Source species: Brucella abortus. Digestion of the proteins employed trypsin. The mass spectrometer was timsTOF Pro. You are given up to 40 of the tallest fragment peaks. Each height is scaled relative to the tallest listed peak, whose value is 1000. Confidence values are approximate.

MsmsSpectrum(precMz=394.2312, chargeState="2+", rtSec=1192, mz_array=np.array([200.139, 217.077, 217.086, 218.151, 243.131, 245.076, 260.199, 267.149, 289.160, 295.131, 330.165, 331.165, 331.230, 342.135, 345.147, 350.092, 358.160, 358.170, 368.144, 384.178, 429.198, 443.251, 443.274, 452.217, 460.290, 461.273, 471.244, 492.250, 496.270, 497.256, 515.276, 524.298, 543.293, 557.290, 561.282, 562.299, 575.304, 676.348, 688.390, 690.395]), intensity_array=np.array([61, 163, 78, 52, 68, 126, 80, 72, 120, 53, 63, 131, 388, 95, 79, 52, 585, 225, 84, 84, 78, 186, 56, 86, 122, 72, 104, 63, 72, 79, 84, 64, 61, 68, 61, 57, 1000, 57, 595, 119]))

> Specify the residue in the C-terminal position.
Lysine, written K.

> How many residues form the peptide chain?
7 amino acid residues.

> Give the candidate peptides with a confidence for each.
VLDELAK (95%)

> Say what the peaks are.
y2 (218.151), y3 (331.230), y5 (575.304), y6 (688.390), y2-H2O (200.139), y4-NH3 (443.251), y5-H2O (557.290), internal-LDE (358.160), internal-DELA (429.198), internal-LDEL (471.244)

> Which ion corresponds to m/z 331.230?
Peak at m/z 331.230, assigned y3: the last 3 residues (LAK), charge 1+.